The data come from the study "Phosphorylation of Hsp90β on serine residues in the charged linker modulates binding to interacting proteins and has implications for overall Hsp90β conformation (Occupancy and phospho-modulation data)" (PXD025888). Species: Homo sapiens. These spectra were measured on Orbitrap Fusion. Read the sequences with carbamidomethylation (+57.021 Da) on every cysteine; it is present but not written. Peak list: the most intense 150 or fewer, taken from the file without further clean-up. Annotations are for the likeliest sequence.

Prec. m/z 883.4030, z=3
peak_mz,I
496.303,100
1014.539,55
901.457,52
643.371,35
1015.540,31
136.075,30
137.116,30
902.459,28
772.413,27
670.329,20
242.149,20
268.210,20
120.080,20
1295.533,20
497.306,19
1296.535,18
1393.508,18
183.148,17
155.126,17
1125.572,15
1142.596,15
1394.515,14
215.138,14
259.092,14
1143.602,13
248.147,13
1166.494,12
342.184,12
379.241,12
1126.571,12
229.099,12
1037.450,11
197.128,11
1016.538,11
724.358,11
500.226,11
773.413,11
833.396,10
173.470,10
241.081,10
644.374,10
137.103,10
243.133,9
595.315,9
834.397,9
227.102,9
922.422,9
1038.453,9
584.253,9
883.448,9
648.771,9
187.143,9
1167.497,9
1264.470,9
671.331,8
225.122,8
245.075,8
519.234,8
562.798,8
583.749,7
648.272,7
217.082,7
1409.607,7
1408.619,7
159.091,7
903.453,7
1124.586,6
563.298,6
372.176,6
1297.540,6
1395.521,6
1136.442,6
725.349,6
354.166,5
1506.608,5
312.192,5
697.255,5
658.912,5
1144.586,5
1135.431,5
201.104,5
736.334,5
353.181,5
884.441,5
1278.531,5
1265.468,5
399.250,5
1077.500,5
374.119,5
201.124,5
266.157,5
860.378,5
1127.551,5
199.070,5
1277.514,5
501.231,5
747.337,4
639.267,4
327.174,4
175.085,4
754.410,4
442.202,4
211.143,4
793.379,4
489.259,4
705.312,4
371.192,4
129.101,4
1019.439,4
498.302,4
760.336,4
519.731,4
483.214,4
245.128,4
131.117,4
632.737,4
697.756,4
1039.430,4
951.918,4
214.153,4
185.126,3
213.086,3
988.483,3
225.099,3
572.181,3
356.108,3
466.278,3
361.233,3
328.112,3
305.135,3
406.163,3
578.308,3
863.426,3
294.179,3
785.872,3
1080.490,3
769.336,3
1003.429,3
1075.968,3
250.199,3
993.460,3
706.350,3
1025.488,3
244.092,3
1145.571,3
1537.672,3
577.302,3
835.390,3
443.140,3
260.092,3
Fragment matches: 120.080 imm F; 137.116 y1-H2O+; 155.126 y1+; 199.070 int(SE-H2O); 201.104 int(PM-CO); 201.124 int(LS); 214.153 int(LQ-CO); 215.138 int(EL-CO); 217.082 int(SE); 225.122 int(EL-H2O); 229.099 int(PM); 241.081 int(EE-H2O); 242.149 int(LQ); 243.133 int(EL); 245.075 int(ED); 245.128 int(FP); 248.147 b2-H2O+; 250.199 y2-H2O+; 259.092 int(EE); 260.092 int(EE) isotope; 266.157 b2+; 268.210 y2+; 342.184 int(PML); 353.181 int(ELQ-H2O); 354.166 b6-NH3++; 356.108 int(EDE-H2O); 361.233 b3-H2O+; 371.192 int(ELQ); 372.176 int(EEL); 374.119 int(EDE); 379.241 b3+; 399.250 y3+; 406.163 int(EEF); 466.278 b4+; 489.259 int(FPML); 496.303 y4+; 497.306 y4+ isotope; 498.302 y4+ 2nd isotope; 500.226 int(EELQ); 501.231 int(EELQ) isotope; 562.798 y9-H2O++; 563.298 y9-H2O++ isotope; 577.302 b5-H2O+; 583.749 b10-H3PO4++; 584.253 b10-H3PO4++ isotope; 595.315 b5+; 632.737 b10++; 643.371 y5+; 644.374 y5+ isotope; 648.272 b11-H3PO4++; 648.771 b11-H3PO4++ isotope; 697.255 b11++; 697.756 b11++ isotope; 706.350 b6-H2O+; 724.358 b6+; 725.349 b6+ isotope; 754.410 y6-H2O+; 772.413 y6+; 773.413 y6+ isotope; 793.379 b7-H3PO4+; 901.457 y7+; 902.459 y7+ isotope; 903.453 y7+ 2nd isotope; 922.422 b8-H3PO4+; 1014.539 y8+; 1015.540 y8+ isotope; 1016.538 y8+ 2nd isotope; 1037.450 b9-H3PO4+; 1038.453 b9-H3PO4+ isotope; 1124.586 y9-H2O+; 1125.572 y9-NH3+; 1126.571 y9-NH3+ isotope; 1135.431 b9+; 1136.442 b9+ isotope; 1142.596 y9+; 1143.602 y9+ isotope; 1166.494 b10-H3PO4+; 1167.497 b10-H3PO4+ isotope; 1264.470 b10+; 1265.468 b10+ isotope; 1295.533 b11-H3PO4+; 1296.535 b11-H3PO4+ isotope; 1297.540 b11-H3PO4+ 2nd isotope; 1393.508 b11+; 1394.515 b11+ isotope; 1395.521 b11+ 2nd isotope; 1408.619 b12-H3PO4+; 1409.607 b12-H3PO4+ isotope
Shortlist:
1. K(+8.01)ELSEES(+79.97)EDEELQLEEFPMLK(+8.01) (0.98)
Mods: a heavy SILAC label on K1, phosphorylation on S7 and a heavy SILAC label on K21
Elemental formula: C98[13C]12H175N20[15N]4O46PS
Calculated mass: 2647.1835 Da
Mass error: +1.4 ppm
Organism: Homo sapiens